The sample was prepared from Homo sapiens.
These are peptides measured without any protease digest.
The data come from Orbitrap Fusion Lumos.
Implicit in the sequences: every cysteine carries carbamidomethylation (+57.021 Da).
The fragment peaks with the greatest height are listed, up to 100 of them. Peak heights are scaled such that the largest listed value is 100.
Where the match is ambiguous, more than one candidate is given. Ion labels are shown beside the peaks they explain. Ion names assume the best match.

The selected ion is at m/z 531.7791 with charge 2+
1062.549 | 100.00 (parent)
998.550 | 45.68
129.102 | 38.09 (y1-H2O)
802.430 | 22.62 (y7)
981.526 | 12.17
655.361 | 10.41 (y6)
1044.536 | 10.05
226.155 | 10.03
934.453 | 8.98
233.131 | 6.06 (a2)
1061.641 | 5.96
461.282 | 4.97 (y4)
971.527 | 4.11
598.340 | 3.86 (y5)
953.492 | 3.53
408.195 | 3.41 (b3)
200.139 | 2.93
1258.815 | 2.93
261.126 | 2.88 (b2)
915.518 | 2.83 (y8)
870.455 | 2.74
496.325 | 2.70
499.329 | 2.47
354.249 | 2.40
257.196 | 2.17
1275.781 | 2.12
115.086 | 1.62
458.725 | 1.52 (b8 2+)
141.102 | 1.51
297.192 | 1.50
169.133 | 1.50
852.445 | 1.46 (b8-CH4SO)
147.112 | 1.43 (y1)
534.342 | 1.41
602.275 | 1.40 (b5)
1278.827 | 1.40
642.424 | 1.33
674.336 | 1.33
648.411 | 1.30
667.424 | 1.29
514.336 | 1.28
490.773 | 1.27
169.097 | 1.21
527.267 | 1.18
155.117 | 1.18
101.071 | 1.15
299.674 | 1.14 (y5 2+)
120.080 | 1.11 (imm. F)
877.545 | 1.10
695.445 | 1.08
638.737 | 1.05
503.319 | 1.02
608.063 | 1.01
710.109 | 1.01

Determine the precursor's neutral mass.
A neutral mass of 1061.544 Da follows from (m/z − 1.00728) × 2.

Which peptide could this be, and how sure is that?
M[Oxidation]LFGHGTRK (0.99)

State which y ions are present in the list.
y1, y4, y5, y6, y7 and y8.

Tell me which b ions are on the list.
b2, b3, b5 and b8.